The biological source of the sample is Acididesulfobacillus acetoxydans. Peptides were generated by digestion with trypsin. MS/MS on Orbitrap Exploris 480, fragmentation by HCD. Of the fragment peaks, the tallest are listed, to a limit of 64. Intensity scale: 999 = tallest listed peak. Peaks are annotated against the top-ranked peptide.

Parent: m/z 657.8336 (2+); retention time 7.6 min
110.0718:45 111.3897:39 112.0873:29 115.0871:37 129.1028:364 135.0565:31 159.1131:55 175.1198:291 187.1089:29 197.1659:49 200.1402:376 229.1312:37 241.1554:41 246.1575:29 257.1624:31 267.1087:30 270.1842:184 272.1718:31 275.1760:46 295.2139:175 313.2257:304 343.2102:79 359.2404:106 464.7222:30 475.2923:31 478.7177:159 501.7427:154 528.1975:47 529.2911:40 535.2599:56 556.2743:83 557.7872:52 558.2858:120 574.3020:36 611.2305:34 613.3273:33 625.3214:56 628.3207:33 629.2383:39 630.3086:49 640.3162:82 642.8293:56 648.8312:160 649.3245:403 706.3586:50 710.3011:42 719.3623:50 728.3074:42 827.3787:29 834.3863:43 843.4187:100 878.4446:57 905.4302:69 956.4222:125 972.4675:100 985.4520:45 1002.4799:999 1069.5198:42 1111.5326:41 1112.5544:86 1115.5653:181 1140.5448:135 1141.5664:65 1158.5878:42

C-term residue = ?
Arginine, i.e. R.

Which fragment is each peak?
110.0718 immonium H | 112.0873 immonium R-NH3 | 159.1131 a2 | 175.1198 y1 | 187.1089 b2 | 229.1312 y2-NH3 | 246.1575 y2 | 343.2102 b3 | 359.2404 y3 | 478.7177 b8^2 | 535.2599 b9^2 | 556.2743 y9-NH3^2 | 648.8312 precursor-H2O^2 | 649.3245 precursor-NH3^2 | 706.3586 y6 | 827.3787 b7 | 843.4187 y7 | 956.4222 b8 | 972.4675 y8 | 1069.5198 b9 | 1111.5326 y9-NH3 | 1112.5544 a10 | 1140.5448 b10

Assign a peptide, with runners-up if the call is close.
SVREHSMEIAR
Probability correct: 99%

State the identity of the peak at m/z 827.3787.
You are looking at b7 at m/z 827.3787, which corresponds to the first 7 residues (SVREHSM), charge 1+.

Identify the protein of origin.
2Fe-2S ferredoxin-type iron-sulfur binding domain protein (DEACI_0771, A0A8S0XXD4), residues 574 to 584.